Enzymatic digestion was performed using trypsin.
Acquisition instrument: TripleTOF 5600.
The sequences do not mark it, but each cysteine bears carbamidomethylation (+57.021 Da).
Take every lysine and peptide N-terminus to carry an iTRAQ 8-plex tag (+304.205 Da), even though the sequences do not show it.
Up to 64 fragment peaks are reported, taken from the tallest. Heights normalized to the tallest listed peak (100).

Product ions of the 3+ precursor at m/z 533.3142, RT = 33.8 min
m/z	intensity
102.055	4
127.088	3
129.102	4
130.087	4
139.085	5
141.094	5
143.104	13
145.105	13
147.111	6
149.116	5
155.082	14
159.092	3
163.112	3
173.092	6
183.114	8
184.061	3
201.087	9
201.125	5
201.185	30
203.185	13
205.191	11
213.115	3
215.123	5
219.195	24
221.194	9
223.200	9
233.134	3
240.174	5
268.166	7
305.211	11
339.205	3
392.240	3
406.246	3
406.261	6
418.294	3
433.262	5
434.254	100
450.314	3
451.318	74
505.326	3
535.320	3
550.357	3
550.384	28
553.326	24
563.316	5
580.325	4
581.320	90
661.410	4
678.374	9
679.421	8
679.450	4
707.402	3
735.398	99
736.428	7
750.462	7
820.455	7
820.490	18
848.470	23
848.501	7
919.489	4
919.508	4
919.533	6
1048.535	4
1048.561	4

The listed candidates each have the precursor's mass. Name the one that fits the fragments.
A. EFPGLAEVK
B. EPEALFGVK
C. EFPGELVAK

A, EFPGLAEVK.

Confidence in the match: confident, 99%
Assigned peaks: imm E 102.055 | internal-PG 155.082 | internal-AE-28 173.092 | internal-AE 201.087 | internal-PGL 268.166 | tag ion 305.211 | a1 406.261 | b1 434.254 | y1 451.318 | y2 550.384 | a2 553.326 | b2-18 563.316 | b2 581.320 | y3-18 661.410 | b3 678.374 | y3 679.421 | a4 707.402 | b4 735.398 | y4 750.462 | b5 848.470 | b6 919.508 | b7 1048.561